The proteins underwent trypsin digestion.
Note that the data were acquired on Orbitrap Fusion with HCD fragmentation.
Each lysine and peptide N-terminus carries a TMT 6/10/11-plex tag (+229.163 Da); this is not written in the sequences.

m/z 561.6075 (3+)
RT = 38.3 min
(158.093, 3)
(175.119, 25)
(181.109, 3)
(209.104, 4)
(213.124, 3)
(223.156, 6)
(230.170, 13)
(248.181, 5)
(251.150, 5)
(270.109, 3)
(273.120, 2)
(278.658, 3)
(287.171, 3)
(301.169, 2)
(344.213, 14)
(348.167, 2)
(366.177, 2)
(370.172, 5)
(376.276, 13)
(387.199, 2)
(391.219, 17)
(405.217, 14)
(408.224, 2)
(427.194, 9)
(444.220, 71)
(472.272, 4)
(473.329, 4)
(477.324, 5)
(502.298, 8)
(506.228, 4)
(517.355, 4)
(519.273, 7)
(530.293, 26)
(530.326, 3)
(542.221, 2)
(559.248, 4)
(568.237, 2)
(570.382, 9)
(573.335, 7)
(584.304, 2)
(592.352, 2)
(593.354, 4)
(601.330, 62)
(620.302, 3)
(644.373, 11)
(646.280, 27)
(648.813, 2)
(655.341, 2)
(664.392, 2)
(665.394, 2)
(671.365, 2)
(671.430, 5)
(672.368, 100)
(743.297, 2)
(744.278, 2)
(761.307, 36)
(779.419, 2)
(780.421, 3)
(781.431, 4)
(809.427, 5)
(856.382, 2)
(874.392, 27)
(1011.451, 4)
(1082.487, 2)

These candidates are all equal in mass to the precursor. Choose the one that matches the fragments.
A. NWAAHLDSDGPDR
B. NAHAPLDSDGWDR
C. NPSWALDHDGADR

Pick A, NWAAHLDSDGPDR. b and y ions matched to peaks: 19 for A, 2 for B and 2 for C.

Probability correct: 0.99
Ions assigned:
158.093 y1-NH3
175.119 y1
181.109 internal AH-CO
209.104 internal AH
223.156 internal HL-CO
230.170 intact tag
251.150 internal HL
270.109 internal DGP
273.120 y2-NH3
344.213 b1
366.177 internal HLD
370.172 y3-NH3
387.199 y3
405.217 b5++
427.194 y4-NH3
444.220 y4
502.298 a2
506.228 y9++
519.273 b7++
530.293 b2
542.221 y5-NH3
559.248 y5
573.335 a3
584.304 b3-NH3
601.330 b3
620.302 b9++
644.373 a4
646.280 y6
648.813 b10++
655.341 b4-NH3
672.368 b4
743.297 y7-H2O
744.278 y7-NH3
761.307 y7
781.431 a5
809.427 b5
856.382 y8-H2O
874.392 y8
1011.451 y9
1082.487 y10